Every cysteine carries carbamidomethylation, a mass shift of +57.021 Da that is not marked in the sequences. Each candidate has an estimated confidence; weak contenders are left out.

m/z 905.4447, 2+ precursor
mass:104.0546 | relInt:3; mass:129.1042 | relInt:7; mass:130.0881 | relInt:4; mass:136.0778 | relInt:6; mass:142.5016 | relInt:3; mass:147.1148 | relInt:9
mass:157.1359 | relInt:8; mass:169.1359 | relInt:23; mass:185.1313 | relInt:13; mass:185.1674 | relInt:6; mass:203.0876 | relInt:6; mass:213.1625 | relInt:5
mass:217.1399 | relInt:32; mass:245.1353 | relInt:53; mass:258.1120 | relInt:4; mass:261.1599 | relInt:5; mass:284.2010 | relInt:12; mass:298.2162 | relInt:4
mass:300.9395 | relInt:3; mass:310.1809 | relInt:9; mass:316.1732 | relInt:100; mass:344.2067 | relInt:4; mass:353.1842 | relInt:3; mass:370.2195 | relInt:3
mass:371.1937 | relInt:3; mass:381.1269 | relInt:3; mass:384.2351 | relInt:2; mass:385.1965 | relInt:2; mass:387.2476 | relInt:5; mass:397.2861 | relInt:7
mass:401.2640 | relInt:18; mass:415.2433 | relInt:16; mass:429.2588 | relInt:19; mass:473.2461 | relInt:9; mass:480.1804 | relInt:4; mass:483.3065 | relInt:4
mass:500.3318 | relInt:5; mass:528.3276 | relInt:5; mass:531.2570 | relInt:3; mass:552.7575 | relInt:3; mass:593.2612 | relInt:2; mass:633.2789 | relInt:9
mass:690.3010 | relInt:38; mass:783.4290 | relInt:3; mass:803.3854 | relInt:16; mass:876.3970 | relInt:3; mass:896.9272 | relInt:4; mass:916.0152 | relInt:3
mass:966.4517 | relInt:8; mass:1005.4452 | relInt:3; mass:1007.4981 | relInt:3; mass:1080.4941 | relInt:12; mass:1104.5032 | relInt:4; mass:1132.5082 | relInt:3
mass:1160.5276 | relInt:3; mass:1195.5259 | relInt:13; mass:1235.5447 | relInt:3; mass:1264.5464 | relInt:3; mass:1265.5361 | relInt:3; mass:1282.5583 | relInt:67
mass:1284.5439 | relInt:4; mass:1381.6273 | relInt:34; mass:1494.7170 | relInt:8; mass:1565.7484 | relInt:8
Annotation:
- y1 +K, 147.1148
- y2 +Y, 310.1809
- y3 +Y, 473.2461
- y4 +C, 633.2789
- y5 +G, 690.3010
- y6 +I, 803.3854
- y7 +Y, 966.4517
- y8 +N, 1080.4941
- y9 +D, 1195.5259
- y10 +S, 1282.5583
- y11 +V, 1381.6273
- y12 +L, 1494.7170
- y13 +A, 1565.7484
- b2 +LM, 245.1353
- b3 +A, 316.1732
- b4 +L, 429.2588
- b5 +V, 528.3276
- b9, 1007.4981
- y1-H2O, 129.1042
- y1-NH3, 130.0881
- y10-H2O, 1264.5464
- y10-NH3, 1265.5361
- a2, 217.1399
- a4, 401.2640
- a5, 500.3318
- parent-NH3++, 896.9272
- int(AL-CO), 157.1359
- int(AL), 185.1313
- int(LV-CO), 185.1674
- int(MA), 203.0876
- int(LV), 213.1625
- int(ALV), 284.2010
- int(GCY), 381.1269
- int(MALV), 415.2433
- int(SDNY), 480.1804
- Imm-M, 104.0546
- Imm-Y, 136.0778
Plausible peptides:
1. LMALVSDNYIGCYYK: high
Chemical formula: C82H124N18O24S2
Calculated mass: 1808.8477 Da
Cleavages seen: 13 of 14
Protein match: Deoxyguanosinetriphosphate triphosphohydrolase (CKN69_04815, A0A7Z8D1G7)
Location: 410-424

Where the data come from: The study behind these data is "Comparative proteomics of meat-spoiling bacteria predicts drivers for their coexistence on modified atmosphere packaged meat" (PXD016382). Sample conditions: material: bacterial cells; medium: meat simulation medium; time: exponential growth phase. Proteins were proteolysed with trypsin. Acquisition details: instrument Q Exactive HF-X, fragmentation HCD.